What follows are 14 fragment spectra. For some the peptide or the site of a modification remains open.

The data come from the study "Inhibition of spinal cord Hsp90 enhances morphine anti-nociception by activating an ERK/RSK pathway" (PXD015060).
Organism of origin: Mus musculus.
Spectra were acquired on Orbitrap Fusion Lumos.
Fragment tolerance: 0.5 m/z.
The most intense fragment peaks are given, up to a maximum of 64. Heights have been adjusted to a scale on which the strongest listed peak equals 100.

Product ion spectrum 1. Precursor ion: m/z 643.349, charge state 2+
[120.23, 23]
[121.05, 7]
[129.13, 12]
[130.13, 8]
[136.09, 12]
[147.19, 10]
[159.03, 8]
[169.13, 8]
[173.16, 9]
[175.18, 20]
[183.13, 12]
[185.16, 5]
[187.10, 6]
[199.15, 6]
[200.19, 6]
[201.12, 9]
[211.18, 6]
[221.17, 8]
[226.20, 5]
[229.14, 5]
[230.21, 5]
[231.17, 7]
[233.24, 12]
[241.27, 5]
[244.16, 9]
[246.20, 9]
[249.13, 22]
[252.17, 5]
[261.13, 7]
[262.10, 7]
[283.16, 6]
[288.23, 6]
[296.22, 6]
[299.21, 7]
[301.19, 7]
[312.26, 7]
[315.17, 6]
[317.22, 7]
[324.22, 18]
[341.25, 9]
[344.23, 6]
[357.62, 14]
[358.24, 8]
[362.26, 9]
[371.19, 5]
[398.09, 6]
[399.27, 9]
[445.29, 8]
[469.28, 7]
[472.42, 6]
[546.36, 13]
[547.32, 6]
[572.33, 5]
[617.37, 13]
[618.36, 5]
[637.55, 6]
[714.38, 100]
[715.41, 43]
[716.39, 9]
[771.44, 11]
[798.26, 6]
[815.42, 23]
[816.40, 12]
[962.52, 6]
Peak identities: 175.18 = y1; 246.20 = y2; 317.22 = y3; 445.29 = y4; 546.36 = y5; 617.37 = y6; 714.38 = y7; 815.42 = y8; 962.52 = y9; 211.18 = b2; 324.22 = b3; 572.33 = b5; 229.14 = y2-NH3; 299.21 = y3-H2O; 399.27 = y8-H2O²⁺; 183.13 = a2; 296.22 = a3; 120.23 = immonium F; 547.32 = y5 iso1; 618.36 = y6 iso1; 715.41 = y7 iso1; 816.40 = y8 iso1
Peptide call: [Gln->pyro-Glu]-QVLFTPATQAAR
Assignment confidence: confident, 99%
Modifications: cyclisation to pyroglutamate on the N-terminus
Monoisotopic mass: 1284.6826 Da
Cleavages seen: 10 of 11
Species: Mus musculus

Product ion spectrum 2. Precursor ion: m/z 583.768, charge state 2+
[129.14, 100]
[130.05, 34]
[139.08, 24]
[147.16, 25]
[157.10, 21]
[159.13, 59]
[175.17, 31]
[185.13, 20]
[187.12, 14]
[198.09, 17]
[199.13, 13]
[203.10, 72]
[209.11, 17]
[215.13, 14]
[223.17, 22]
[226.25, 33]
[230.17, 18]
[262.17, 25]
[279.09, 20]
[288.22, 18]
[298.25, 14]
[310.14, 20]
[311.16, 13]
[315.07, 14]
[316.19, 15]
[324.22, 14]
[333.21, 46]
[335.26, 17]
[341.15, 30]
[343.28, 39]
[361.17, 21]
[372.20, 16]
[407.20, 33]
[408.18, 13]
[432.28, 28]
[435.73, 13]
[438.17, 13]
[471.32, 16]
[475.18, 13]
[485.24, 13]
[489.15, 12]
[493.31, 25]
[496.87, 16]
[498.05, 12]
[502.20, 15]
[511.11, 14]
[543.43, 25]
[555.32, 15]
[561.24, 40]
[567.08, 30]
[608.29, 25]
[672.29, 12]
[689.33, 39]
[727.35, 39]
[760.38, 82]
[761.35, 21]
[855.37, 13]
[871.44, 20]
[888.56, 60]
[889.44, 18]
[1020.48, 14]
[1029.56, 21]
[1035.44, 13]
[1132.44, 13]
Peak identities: 175.17 = y1; 262.17 = y2; 361.17 = y3; 432.28 = y4; 561.24 = y5; 689.33 = y6; 760.38 = y7; 888.56 = y8; 279.09 = b2; 407.20 = b3; 157.10 = y1-H2O; 871.44 = y8-NH3; 408.18 = b3 iso1; 761.35 = y7 iso1; 889.44 = y8 iso1
Peptide call: M[Oxidation]MQAQEAVSR
Assignment confidence: tentative, 60%
Alternative assignments: MM[Oxidation]QAQEAVSR, tentative, 40%

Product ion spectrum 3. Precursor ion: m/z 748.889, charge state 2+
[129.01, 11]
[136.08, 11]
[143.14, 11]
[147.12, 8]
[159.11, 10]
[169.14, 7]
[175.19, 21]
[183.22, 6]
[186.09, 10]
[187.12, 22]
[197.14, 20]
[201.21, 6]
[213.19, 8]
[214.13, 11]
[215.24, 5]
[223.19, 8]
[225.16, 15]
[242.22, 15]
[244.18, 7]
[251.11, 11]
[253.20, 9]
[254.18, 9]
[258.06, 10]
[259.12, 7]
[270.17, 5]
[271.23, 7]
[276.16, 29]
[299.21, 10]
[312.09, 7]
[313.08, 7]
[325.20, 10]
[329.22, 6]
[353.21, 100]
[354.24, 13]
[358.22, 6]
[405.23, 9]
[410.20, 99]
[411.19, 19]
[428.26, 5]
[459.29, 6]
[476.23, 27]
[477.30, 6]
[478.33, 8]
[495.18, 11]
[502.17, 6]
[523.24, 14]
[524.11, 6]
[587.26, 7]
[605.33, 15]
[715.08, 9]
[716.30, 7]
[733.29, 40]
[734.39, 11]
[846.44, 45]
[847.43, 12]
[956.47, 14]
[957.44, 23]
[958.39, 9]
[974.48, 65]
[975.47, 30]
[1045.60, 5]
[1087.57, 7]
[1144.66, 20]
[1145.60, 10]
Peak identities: 175.19 = y1; 276.16 = y2; 405.23 = y3; 476.23 = y4; 605.33 = y5; 733.29 = y6; 846.44 = y7; 974.48 = y8; 1087.57 = y9; 1144.66 = y10; 225.16 = b2; 353.21 = b3; 410.20 = b4; 523.24 = b5; 258.06 = y2-H2O; 459.29 = y4-NH3; 587.26 = y5-H2O; 358.22 = y6-H2O²⁺; 956.47 = y8-H2O; 957.44 = y8-NH3; 197.14 = a2; 325.20 = a3; 354.24 = b3 iso1; 411.19 = b4 iso1; 477.30 = y4 iso1; 524.11 = b5 iso1; 734.39 = y6 iso1; 847.43 = y7 iso1; 958.39 = y8-NH3 iso1; 975.47 = y8 iso1; 1145.60 = y10 iso1
Peptide call: [Ammonia-loss]-QLQGIQIQEAETR
Assignment confidence: confident, 99%
Modifications: ammonia loss on the N-terminus
Monoisotopic mass: 1495.7631 Da
Cleavages seen: 11 of 12
Species: Mus musculus

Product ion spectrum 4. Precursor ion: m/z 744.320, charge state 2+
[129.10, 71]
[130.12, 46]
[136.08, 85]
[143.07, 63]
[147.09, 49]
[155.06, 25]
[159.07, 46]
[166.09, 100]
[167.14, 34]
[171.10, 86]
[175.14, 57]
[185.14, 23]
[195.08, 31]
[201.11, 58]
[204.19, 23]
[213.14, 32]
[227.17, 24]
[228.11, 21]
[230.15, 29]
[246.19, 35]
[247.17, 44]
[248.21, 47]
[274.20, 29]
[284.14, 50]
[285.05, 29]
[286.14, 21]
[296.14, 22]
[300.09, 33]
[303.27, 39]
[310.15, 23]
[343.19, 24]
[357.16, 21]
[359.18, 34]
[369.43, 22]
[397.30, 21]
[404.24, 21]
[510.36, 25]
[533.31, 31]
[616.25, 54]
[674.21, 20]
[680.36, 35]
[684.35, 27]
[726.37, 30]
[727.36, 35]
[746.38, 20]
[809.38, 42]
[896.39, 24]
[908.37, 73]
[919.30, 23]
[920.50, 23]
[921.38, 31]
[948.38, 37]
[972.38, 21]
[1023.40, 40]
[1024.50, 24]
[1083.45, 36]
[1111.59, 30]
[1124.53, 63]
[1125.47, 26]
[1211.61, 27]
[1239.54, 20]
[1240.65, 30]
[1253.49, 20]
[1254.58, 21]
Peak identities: 175.14 = y1; 303.27 = y2; 404.24 = y3; 533.31 = y4; 680.36 = y5; 809.38 = y6; 972.38 = y7; 171.10 = b2; 300.09 = b3; 143.07 = a2; 136.08 = immonium Y
Peptide call: VAETDYEM[Oxidation]ETQR
Assignment confidence: confident, 99%
Modifications: oxidation on M8
Monoisotopic mass: 1486.6246 Da
Cleavages seen: 9 of 11
Species: Mus musculus

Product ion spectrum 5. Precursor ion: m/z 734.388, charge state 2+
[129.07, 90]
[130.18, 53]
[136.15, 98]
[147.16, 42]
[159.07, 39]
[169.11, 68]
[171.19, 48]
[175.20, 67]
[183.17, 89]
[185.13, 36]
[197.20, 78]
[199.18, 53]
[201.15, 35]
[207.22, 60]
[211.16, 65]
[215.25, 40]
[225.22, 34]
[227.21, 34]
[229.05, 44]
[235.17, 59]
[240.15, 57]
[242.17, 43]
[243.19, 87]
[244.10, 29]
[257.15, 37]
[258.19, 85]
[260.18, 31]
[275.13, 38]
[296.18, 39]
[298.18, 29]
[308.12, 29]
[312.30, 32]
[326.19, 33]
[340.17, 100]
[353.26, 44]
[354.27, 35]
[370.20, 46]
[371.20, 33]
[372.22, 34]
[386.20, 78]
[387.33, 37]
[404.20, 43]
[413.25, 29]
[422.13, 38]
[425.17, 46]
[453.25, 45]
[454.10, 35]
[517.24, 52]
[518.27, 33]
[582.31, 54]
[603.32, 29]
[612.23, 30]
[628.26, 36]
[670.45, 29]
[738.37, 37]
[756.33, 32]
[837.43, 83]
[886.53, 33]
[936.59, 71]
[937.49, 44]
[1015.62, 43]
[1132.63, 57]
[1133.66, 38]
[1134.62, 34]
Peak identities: 147.16 = y1; 275.13 = y2; 404.20 = y3; 517.24 = y4; 886.53 = y7; 1015.62 = y8; 211.16 = b2; 340.17 = b3; 453.25 = b4; 582.31 = b5; 257.15 = y2-H2O; 183.17 = a2
Peptide call: [Ammonia-loss]-QVELELQQIEQK
Assignment confidence: confident, 99%
Modifications: ammonia loss on the N-terminus
Monoisotopic mass: 1466.7617 Da
Cleavages seen: 8 of 11
Species: Mus musculus

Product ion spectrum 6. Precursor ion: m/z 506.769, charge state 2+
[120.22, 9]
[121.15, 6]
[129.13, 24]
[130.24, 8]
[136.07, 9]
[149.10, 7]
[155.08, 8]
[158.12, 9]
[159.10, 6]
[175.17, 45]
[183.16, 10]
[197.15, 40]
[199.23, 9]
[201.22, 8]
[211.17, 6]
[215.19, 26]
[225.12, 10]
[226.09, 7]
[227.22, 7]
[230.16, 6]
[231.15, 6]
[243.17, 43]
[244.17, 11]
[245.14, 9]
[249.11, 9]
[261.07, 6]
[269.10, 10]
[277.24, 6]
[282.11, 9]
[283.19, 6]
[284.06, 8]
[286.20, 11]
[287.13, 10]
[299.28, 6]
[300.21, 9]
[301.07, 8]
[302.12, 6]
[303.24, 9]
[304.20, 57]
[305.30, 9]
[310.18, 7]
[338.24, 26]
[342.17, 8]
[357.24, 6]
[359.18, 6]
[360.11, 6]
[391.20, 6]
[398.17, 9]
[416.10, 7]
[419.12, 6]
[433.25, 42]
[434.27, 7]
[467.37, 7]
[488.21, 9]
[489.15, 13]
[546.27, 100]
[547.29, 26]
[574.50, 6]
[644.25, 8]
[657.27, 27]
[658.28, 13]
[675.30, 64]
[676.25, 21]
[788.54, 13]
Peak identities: 175.17 = y1; 304.20 = y2; 433.25 = y3; 546.27 = y4; 675.30 = y5; 788.54 = y6; 225.12 = b2; 338.24 = b3; 467.37 = b4; 158.12 = y1-NH3; 286.20 = y2-H2O; 197.15 = a2; 310.18 = a3; 434.27 = y3 iso1; 547.29 = y4 iso1; 676.25 = y5 iso1
Peptide call: [Ammonia-loss]-QILELEER
Assignment confidence: confident, 99%
Modifications: ammonia loss on the N-terminus
Monoisotopic mass: 1011.5237 Da
Cleavages seen: 6 of 7
Species: Mus musculus

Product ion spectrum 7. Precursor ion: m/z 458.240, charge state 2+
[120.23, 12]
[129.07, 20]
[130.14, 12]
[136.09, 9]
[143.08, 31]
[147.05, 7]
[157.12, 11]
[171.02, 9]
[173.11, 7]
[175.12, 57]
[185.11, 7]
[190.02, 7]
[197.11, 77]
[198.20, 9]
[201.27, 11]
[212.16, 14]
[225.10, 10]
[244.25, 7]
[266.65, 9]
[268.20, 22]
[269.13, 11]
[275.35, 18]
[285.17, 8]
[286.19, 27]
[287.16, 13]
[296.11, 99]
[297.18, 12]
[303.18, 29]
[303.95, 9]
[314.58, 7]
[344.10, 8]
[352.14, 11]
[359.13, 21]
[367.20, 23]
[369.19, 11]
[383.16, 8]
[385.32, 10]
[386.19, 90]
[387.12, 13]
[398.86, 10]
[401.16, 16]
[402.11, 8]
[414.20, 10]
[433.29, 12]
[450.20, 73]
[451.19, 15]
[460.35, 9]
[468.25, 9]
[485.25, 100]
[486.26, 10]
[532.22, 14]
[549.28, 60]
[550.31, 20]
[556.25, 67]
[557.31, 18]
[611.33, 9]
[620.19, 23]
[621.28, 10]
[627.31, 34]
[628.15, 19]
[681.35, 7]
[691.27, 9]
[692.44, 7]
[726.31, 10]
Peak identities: 175.12 = y1; 303.18 = y2; 450.20 = y3; 549.28 = y4; 275.35 = y4²⁺; 620.19 = y5; 691.27 = y6; 225.10 = b2; 296.11 = b3; 367.20 = b4; 157.12 = y1-H2O; 285.17 = y2-H2O; 286.19 = y2-NH3; 532.22 = y4-NH3; 197.11 = a2; 268.20 = a3; 451.19 = y3 iso1; 550.31 = y4 iso1; 621.28 = y5 iso1
Peptide call: [Ammonia-loss]-QIAAVM[Oxidation]QR
Assignment confidence: confident, 99%
Modifications: ammonia loss on the N-terminus and oxidation on M6
Monoisotopic mass: 914.4644 Da
Cleavages seen: 6 of 7
Species: Mus musculus

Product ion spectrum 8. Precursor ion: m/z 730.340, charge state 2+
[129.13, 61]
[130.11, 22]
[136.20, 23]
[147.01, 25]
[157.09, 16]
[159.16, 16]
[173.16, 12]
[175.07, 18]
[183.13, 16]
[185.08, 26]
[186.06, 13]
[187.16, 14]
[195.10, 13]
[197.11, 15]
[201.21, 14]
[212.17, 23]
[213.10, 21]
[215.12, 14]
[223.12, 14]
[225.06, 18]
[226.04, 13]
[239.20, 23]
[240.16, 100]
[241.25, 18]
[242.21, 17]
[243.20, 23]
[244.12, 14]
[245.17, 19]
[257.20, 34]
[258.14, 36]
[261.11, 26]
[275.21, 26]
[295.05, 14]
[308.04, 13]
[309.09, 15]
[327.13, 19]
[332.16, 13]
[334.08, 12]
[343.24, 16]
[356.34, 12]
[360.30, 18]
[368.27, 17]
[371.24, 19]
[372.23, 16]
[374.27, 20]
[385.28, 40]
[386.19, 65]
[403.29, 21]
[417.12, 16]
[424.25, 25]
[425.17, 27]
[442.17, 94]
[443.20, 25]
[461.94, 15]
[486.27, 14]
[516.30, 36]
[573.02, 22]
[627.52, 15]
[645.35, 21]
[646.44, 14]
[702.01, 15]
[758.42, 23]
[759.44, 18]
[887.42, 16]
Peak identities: 147.01 = y1; 275.21 = y2; 403.29 = y3; 516.30 = y4; 645.35 = y5; 758.42 = y6; 887.42 = y7; 240.16 = b2; 327.13 = b3; 442.17 = b4; 129.13 = y1-H2O; 257.20 = y2-H2O; 258.14 = y2-NH3; 385.28 = y3-H2O; 386.19 = y3-NH3; 223.12 = b2-NH3; 309.09 = b3-H2O; 425.17 = b4-NH3; 212.17 = a2; 443.20 = b4 iso1
Peptide call: [Ammonia-loss]-QQSDMELEIQQK
Assignment confidence: confident, 99%
Modifications: ammonia loss on the N-terminus
Monoisotopic mass: 1458.6661 Da
Cleavages seen: 10 of 11
Species: Mus musculus

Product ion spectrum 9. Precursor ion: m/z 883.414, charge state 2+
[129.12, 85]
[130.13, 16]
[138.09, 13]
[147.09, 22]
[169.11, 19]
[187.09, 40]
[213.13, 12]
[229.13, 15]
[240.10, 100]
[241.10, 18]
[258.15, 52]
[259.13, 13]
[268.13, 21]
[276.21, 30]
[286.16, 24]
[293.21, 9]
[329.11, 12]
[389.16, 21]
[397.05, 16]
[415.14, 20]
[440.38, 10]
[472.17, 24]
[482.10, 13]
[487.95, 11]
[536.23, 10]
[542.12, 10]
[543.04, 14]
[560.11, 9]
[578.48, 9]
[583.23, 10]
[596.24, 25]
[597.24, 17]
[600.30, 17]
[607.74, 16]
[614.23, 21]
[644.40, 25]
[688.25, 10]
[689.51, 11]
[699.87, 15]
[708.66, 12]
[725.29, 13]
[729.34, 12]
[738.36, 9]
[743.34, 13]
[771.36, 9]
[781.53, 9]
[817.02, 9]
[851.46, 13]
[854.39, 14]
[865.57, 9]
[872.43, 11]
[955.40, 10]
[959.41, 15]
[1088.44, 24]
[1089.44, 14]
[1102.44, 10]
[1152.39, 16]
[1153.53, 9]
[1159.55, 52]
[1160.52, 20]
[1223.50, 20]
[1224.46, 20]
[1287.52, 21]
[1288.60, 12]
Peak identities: 147.09 = y1; 276.21 = y2; 389.16 = y3; 536.23 = y4; 1152.39 = y9; 1223.50 = y10; 187.09 = b2; 286.16 = b3; 415.14 = b4; 614.23 = b6; 743.34 = b7; 872.43 = b8; 1102.44 = b10; 129.12 = y1-H2O; 169.11 = b2-H2O; 268.13 = b3-H2O; 397.05 = b4-H2O; 596.24 = b6-H2O; 725.29 = b7-H2O; 854.39 = b8-H2O; 955.40 = b9-H2O; 258.15 = a3; 1153.53 = y9 iso1; 1224.46 = y10 iso1
Peptide call: EGVEKAEETEQM[Oxidation]IEK
Assignment confidence: confident, 99%
Modifications: oxidation on M12
Monoisotopic mass: 1764.8088 Da
Cleavages seen: 12 of 14
Species: Mus musculus

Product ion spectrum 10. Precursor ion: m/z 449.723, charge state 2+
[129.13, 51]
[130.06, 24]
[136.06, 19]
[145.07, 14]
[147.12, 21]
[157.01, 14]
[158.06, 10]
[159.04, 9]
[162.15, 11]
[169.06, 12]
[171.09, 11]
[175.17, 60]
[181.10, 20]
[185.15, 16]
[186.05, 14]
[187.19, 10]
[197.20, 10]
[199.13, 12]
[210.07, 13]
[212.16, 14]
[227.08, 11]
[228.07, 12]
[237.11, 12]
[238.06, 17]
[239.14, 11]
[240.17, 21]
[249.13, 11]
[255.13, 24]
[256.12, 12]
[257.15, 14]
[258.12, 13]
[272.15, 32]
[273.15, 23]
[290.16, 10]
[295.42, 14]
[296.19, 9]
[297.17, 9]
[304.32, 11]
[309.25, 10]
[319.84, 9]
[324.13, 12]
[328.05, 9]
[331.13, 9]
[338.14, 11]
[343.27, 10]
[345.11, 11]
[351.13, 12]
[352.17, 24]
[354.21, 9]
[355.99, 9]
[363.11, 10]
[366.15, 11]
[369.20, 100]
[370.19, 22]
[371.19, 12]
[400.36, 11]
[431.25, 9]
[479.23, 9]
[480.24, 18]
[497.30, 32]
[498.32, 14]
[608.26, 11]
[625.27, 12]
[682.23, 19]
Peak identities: 175.17 = y1; 272.15 = y2; 369.20 = y3; 497.30 = y4; 625.27 = y5; 130.06 = b1; 255.13 = y2-NH3; 352.17 = y3-NH3; 480.24 = y4-NH3; 199.13 = b2-H2O; 370.19 = y3 iso1; 498.32 = y4 iso1
Peptide call: [Acetyl]-SSGQQPPR
Assignment confidence: confident, 99%
Modifications: acetylation on the N-terminus
Monoisotopic mass: 897.4304 Da
Cleavages seen: 6 of 7
Species: Mus musculus

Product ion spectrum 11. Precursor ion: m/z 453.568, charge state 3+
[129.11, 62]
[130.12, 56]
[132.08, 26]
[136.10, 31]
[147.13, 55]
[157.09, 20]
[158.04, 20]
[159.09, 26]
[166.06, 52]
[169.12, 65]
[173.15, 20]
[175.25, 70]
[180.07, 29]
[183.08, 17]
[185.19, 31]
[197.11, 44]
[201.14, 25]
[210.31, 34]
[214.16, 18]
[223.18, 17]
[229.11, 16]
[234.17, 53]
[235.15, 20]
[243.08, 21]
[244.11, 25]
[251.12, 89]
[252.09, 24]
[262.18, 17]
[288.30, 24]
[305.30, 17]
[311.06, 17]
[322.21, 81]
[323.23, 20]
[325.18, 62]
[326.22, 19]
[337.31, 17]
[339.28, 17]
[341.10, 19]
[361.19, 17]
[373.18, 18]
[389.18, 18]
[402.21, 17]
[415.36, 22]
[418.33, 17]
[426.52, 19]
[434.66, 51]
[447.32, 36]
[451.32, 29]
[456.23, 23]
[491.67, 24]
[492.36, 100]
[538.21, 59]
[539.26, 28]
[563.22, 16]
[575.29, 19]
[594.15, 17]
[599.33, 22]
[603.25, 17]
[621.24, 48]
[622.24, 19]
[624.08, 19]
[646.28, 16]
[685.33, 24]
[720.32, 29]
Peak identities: 175.25 = y1; 322.21 = y2; 451.32 = y3; 538.21 = y4; 685.33 = y5; 251.12 = b2; 447.32 = b4; 575.29 = b5; 288.30 = b5²⁺; 157.09 = y1-H2O; 223.18 = a2; 539.26 = y4 iso1
Peptide call: IHPVQVM[Oxidation]SEFR
Assignment confidence: confident, 99%
Modifications: oxidation on M7
Monoisotopic mass: 1357.6813 Da
Cleavages seen: 8 of 10
Species: Mus musculus

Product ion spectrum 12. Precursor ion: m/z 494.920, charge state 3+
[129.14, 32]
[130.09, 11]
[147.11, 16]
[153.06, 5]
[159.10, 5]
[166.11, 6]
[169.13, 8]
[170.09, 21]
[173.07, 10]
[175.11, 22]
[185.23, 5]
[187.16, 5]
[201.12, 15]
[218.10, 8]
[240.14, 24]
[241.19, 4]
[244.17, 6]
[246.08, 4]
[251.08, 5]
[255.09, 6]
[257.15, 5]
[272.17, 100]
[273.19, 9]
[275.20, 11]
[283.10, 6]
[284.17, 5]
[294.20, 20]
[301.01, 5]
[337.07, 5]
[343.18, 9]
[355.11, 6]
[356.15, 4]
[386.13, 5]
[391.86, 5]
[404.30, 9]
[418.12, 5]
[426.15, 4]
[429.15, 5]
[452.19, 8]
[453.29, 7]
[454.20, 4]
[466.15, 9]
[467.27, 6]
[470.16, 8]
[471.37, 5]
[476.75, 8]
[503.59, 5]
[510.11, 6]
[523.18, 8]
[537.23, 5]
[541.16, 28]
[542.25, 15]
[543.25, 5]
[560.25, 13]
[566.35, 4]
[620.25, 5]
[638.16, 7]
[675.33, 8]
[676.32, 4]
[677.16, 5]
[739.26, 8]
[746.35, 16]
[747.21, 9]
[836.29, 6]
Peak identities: 147.11 = y1; 275.20 = y2; 404.30 = y3; 560.25 = y5; 675.33 = y6; 746.35 = y7; 240.14 = b2; 355.11 = b3; 470.16 = b4; 541.16 = b5; 638.16 = b6; 129.14 = y1-H2O; 257.15 = y2-H2O; 452.19 = b4-H2O; 523.18 = b5-H2O; 620.25 = b6-H2O; 676.32 = y6 iso1; 747.21 = y7 iso1
Peptide call: [Dehydrated]-EKDDAPVADGVEKK
Assignment confidence: confident, 99%
Modifications: dehydration on the N-terminus
Monoisotopic mass: 1481.7362 Da
Cleavages seen: 11 of 13
Species: Mus musculus

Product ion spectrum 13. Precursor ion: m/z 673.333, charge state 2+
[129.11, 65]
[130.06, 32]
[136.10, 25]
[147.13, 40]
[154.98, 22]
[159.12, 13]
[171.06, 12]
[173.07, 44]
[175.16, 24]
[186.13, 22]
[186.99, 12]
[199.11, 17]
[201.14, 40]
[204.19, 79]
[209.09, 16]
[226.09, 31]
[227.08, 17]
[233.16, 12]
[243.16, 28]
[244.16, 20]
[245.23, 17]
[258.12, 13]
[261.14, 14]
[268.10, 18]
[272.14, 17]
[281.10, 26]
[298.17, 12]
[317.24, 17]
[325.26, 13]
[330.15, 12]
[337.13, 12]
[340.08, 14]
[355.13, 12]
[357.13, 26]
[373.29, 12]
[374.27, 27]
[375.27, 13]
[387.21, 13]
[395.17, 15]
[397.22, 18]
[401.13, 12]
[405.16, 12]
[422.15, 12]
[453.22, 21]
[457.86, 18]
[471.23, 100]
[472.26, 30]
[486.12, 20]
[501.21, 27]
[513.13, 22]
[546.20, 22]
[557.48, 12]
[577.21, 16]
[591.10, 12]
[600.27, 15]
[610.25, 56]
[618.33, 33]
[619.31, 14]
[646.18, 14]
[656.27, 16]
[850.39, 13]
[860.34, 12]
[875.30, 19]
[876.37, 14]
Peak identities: 147.13 = y1; 204.19 = y2; 317.24 = y3; 374.27 = y4; 471.23 = y5; 618.33 = y6; 226.09 = b2; 357.13 = b3; 486.12 = b4; 600.27 = b5; 875.30 = b7; 129.11 = y1-H2O; 186.13 = y2-H2O; 209.09 = b2-NH3; 340.08 = b3-NH3; 472.26 = y5 iso1; 619.31 = y6 iso1
Peptide call: [Ammonia-loss]-QNMENKFPGLGK
Assignment confidence: confident, 99%
Modifications: ammonia loss on the N-terminus
Monoisotopic mass: 1344.6496 Da
Cleavages seen: 10 of 11
Species: Mus musculus

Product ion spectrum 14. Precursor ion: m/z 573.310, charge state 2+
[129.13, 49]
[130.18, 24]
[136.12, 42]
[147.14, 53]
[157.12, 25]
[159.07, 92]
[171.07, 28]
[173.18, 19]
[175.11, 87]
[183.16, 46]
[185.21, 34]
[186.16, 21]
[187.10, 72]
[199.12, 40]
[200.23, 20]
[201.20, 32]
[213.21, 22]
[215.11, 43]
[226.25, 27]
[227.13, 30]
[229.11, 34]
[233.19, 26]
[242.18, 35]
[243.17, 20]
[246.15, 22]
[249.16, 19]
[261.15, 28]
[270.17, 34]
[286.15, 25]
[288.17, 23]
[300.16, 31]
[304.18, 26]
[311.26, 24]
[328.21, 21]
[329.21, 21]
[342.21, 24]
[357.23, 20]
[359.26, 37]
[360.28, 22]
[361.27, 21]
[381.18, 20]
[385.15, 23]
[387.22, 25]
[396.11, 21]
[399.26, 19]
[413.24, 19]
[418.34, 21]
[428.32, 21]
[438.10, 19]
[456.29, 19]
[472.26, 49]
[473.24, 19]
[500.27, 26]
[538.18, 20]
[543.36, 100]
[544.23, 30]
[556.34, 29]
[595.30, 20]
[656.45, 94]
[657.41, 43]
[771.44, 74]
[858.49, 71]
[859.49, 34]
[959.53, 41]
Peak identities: 147.14 = y1; 246.15 = y2; 359.26 = y3; 229.11 = b2; 300.16 = b3; 129.13 = y1-H2O; 342.21 = y3-NH3; 456.29 = y4-NH3; 396.11 = b4-H2O; 201.20 = a2
Peptide call: EVANSTANLVK
Assignment confidence: fairly confident, 90%
Modifications: none
Monoisotopic mass: 1144.6088 Da
Cleavages seen: 5 of 10